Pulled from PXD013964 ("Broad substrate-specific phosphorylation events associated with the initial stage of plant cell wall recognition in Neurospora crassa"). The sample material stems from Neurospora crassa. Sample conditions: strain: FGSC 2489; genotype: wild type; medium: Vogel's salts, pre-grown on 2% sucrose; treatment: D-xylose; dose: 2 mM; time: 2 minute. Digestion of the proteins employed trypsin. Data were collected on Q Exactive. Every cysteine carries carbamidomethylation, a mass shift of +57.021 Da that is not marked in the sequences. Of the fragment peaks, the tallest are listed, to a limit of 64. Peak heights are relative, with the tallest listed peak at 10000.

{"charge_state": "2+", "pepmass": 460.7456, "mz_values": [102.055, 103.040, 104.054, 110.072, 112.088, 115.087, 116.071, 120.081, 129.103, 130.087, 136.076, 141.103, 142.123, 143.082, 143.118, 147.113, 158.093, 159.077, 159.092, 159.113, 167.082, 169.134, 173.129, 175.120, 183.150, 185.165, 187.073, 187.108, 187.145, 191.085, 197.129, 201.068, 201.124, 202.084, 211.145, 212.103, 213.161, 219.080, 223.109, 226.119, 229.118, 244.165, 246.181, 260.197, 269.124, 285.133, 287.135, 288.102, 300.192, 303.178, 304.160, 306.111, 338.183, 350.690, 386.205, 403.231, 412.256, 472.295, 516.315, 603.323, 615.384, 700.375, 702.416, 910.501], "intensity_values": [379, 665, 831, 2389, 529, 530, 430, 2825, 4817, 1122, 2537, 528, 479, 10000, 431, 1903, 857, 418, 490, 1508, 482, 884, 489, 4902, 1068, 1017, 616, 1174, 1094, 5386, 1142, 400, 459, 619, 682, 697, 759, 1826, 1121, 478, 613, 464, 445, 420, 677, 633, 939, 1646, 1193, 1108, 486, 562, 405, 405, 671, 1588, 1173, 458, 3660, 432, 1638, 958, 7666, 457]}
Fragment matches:
  175.12 y1+ +R
  304.16 y2+ +E
  403.23 y3+ +V
  516.32 y4+ +L
  615.38 y5+ +V
  702.42 y6+ +S
  219.08 b2+ +SM
  306.11 b3+ +S
  158.09 y1-NH3+
  287.14 y2-NH3+
  386.21 y3-NH3+
  201.07 b2-H2O+
  288.10 b3-H2O+
  191.09 a2+
  300.19 internal SVL
  102.06 E immonium
  104.05 M immonium
  112.09 R-NH3 immonium
Peptide call: SMSVLVER (confidence 0.99)
Theoretical neutral mass: 919.4797 Da
Error: -3.3 ppm
From protein: Calcium-transporting ATPase (nca-1, Q1K909)
Location: 487-494
Protein's organism: Neurospora crassa
Neutral mass: 919.477 Da
Order not fixed by the main ion series: S1-M2